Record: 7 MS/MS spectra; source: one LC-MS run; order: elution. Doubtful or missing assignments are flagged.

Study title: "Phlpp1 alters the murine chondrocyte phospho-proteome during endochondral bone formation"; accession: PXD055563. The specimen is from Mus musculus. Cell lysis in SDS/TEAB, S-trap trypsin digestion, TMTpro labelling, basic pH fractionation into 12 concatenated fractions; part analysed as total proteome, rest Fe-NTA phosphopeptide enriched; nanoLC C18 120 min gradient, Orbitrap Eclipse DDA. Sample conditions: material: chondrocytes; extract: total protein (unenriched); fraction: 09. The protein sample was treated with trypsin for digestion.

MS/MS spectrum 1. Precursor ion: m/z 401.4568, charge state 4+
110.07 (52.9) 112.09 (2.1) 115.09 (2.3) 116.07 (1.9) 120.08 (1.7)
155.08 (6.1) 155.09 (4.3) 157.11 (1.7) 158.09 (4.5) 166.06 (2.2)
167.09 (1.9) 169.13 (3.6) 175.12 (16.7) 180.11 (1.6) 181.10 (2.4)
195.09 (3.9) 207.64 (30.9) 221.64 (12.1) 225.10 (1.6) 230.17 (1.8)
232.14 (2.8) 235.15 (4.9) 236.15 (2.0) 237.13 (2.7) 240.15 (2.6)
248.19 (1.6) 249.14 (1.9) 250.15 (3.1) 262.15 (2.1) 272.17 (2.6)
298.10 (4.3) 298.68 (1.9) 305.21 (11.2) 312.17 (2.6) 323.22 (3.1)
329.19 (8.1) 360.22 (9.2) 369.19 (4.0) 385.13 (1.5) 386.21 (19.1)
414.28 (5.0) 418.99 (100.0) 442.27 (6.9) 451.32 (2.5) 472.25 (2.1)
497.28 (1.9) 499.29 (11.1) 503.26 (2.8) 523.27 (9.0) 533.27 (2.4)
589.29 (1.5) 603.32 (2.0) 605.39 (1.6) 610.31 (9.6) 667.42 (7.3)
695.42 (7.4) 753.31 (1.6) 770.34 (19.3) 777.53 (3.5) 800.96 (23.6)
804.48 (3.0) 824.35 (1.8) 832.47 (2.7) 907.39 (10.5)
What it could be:
  (tmtpro)-HGPVHC(cam)SHGPGR isolated at M+1 0.99
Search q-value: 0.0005
Annotated peaks:
  110.07 H immonium
  112.09 R-NH3 immonium
  155.08 int(GP)
  157.11 y1-H2O
  158.09 y1-NH3
  167.09 int(HG-CO)
  175.12 y1
  195.09 int(HG)
  221.64 b1^2
  225.10 int(SH)
  232.14 y2
  237.13 int(VH)
  250.15 b2^2
  298.10 int(HC(cam))
  298.68 b3^2
  305.21 whole tag
  312.17 y3-NH3
  329.19 y3
  369.19 y4-NH3
  385.13 int(HC(cam)S)
  386.21 y4
  414.28 a1
  442.27 b1
  499.29 b2
  523.27 y5
  610.31 y6
  667.42 a4
  695.42 b4
  753.31 y7-NH3
  770.34 y7
  804.48 a5
  832.47 b5
  907.39 y8

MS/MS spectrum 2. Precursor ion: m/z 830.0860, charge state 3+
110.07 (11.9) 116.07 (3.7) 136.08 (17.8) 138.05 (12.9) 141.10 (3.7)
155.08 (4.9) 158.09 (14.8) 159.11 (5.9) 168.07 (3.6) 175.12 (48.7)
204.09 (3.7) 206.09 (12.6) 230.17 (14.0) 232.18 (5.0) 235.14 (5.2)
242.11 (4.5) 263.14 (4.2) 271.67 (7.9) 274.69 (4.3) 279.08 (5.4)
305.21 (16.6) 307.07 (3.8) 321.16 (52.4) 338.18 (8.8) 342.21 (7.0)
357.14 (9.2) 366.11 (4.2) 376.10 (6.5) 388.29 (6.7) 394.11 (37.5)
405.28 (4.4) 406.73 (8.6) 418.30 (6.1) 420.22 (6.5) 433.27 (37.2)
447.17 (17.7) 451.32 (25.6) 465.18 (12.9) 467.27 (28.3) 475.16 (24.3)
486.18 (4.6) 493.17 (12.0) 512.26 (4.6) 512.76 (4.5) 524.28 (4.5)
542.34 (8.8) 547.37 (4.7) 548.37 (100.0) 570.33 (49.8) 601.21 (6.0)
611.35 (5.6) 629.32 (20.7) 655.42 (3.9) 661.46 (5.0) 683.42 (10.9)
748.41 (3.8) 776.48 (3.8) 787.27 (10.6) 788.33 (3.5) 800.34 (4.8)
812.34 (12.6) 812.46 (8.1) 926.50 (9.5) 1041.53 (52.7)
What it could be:
  (tmtpro)-QHLENDPGSN(deam)EDADIPK(tmtpro) 0.90
Precursor error: -0.5 ppm
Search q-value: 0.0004
Annotated peaks:
  110.07 H immonium
  155.08 int(PG)
  242.11 int(PGS)
  274.69 y2^2
  305.21 whole tag
  342.21 b3^2
  357.14 int(DPGS)
  405.28 a1
  406.73 b4^2
  433.27 b1
  451.32 y1
  486.18 int(PGSN(deam)E)
  512.26 b6-H2O^2
  512.76 b6-NH3^2
  542.34 a2
  548.37 y2
  570.33 b2
  601.21 int(PGSN(deam)ED)
  655.42 a3
  661.46 y3
  683.42 b3
  776.48 y4
  812.46 b4
  926.50 b5
  1041.53 b6

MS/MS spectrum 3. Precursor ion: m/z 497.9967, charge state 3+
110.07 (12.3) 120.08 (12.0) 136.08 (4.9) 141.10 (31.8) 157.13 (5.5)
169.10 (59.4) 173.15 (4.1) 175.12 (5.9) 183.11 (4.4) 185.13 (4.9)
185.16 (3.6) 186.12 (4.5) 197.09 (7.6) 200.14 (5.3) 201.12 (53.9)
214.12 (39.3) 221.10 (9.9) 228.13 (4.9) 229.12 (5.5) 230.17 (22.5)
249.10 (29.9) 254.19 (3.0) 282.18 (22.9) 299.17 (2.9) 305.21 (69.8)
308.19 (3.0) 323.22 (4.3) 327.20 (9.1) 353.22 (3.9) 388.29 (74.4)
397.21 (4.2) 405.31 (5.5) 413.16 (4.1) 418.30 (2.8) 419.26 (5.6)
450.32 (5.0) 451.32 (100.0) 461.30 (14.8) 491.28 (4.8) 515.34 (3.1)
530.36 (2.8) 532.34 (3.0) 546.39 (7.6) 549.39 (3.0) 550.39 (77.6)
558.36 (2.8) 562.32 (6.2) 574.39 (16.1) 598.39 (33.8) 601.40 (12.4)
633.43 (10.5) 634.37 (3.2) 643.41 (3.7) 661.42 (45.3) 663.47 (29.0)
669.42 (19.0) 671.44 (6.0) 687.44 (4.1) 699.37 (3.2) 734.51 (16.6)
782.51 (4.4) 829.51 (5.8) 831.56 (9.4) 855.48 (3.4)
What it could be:
  DLK(tmtpro)PAIVK(tmtpro) 0.99
Precursor error: +0.1 ppm
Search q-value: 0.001
Annotated peaks:
  201.12 a2
  229.12 b2
  282.18 int(PAI)
  305.21 whole tag
  451.32 y1
  550.39 y2
  601.40 int(K(tmtpro)PA)
  633.43 a3
  643.41 b3-H2O
  661.42 b3
  663.47 y3
  734.51 y4
  829.51 b5
  831.56 y5

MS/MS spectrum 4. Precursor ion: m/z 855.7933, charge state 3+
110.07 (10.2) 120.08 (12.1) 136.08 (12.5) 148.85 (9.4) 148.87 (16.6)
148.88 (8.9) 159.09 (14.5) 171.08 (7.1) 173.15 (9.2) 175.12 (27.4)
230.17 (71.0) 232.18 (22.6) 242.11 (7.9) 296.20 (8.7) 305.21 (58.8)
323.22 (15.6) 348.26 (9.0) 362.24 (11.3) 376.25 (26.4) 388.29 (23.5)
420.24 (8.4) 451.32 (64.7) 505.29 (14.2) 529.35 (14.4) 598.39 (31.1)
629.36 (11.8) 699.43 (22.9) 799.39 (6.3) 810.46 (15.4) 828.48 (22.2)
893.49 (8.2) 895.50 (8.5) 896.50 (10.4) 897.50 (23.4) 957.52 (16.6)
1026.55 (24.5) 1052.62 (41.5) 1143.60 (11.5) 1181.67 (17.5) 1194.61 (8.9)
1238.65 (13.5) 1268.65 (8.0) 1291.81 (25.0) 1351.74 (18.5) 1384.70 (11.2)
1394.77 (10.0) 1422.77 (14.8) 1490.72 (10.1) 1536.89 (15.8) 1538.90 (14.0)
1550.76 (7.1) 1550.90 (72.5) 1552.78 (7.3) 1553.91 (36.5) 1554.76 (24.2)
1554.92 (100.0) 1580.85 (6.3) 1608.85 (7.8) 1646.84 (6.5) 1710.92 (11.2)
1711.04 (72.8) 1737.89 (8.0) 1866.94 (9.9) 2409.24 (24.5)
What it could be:
  (tmtpro)-AEK(tmtpro)DEP(ox)GAWEETFK(tmtpro) 0.75
  anything else 0.25
Annotated peaks:
  120.08 F immonium
  159.09 W immonium
  242.11 int(P(ox)GA)
  305.21 whole tag
  348.26 a1
  376.25 b1
  451.32 y1
  505.29 b2
  598.39 y2
  699.43 y3
  810.46 y4-H2O
  828.48 y4
  957.52 y5
  1052.62 b4
  1143.60 y6
  1181.67 b5
  1351.74 b7
  1384.70 y9
  1394.77 a8
  1422.77 b8
  1580.85 a9
  1608.85 b9
  1737.89 b10
  1866.94 b11

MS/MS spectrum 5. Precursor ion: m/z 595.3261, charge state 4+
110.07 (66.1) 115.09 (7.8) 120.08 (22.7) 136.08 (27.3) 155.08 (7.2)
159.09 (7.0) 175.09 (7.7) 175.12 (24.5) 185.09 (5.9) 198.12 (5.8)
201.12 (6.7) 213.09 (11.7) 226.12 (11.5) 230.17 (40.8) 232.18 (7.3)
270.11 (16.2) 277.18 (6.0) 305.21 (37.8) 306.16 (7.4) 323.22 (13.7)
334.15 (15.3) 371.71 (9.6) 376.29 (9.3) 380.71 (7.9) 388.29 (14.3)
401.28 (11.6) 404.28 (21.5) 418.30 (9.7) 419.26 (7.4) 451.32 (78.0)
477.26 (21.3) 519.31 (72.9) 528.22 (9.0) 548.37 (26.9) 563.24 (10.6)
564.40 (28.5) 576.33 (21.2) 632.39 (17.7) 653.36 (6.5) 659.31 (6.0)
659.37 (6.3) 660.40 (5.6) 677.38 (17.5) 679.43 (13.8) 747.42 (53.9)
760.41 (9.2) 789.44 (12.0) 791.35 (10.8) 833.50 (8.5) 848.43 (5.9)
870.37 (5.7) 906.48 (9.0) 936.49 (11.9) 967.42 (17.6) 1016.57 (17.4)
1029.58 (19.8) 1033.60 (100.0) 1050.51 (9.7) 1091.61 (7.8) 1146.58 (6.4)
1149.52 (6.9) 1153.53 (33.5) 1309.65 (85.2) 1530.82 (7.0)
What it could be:
  (tmtpro)-VDIDTPQVDVHGPDLK(tmtpro) and a sodium ion in place of a proton (+21.982 Da), position not fixed by the fragments 0.90
Annotated peaks:
  110.07 H immonium
  270.11 int(GPD)
  305.21 whole tag
  376.29 a1
  404.28 b1
  451.32 y1
  519.31 b2
  564.40 y2
  632.39 b3
  653.36 y9^2
  679.43 y3
  747.42 b4
  833.50 y5
  1309.65 b9
  1530.82 y11

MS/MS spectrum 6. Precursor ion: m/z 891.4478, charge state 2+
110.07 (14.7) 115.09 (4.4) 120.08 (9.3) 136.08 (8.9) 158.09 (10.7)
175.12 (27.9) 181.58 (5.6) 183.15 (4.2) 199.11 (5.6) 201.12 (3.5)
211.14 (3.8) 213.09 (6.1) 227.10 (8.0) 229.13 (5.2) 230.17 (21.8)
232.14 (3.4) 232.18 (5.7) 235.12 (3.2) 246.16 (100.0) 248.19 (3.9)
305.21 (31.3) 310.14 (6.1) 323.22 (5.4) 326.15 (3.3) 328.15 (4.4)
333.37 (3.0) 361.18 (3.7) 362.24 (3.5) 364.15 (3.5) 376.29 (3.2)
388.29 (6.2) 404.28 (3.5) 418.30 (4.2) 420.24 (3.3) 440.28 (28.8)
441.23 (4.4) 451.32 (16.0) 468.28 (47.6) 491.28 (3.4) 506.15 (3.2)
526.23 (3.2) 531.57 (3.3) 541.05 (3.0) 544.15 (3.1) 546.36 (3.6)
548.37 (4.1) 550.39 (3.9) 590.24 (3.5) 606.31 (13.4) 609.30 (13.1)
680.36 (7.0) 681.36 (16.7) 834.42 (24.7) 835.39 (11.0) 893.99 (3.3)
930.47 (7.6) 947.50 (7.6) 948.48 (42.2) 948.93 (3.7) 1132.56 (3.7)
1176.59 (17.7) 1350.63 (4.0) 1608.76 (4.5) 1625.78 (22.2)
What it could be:
  (tmtpro)-GEDIDLPETFDAR 0.99
Precursor error: +0.4 ppm
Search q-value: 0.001
Specificity: one end was not made by the enzyme
Annotated peaks:
  120.08 F immonium
  158.09 y1-NH3
  175.12 y1
  183.15 int(LP-CO)
  199.11 int(PE-CO)
  211.14 int(LP)
  227.10 int(PE)
  229.13 y2-NH3
  246.16 y2
  305.21 whole tag
  310.14 int(PET-H2O)
  328.15 int(PET)
  361.18 y3
  362.24 b1
  364.15 int(TFD)
  441.23 int(LPET)
  491.28 b2
  590.24 int(PETFD)
  606.31 b3
  609.30 y5
  834.42 b5
  835.39 y7
  930.47 y8-H2O
  947.50 b6
  948.48 y8
  1176.59 y10

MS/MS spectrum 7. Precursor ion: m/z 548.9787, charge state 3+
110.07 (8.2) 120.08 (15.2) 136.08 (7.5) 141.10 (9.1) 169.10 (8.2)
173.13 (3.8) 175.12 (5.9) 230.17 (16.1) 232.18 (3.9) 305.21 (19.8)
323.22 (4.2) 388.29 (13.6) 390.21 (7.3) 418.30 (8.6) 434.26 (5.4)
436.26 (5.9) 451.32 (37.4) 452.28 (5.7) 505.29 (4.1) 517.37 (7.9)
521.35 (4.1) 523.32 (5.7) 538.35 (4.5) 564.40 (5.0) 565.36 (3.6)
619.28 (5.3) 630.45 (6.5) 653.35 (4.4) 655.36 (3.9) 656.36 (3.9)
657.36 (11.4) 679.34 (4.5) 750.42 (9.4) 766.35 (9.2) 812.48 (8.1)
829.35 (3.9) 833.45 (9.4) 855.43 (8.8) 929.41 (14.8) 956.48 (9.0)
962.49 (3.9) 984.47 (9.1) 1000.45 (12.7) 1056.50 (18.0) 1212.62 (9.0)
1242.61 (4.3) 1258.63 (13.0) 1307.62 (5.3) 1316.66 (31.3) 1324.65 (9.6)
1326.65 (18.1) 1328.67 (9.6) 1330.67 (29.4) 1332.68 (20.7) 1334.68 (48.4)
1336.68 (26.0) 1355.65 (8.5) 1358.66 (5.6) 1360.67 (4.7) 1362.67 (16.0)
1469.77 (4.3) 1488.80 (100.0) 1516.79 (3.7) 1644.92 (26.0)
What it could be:
  (tmtpro)-WNLDELPK(tmtpro) and a sodium ion in place of a proton (+21.982 Da), position not fixed by the fragments 0.30
  anything else 0.70
Annotated peaks:
  305.21 whole tag
  451.32 y1
  812.48 y4
  833.45 b4
  956.48 a5
  984.47 b5
  1644.92 p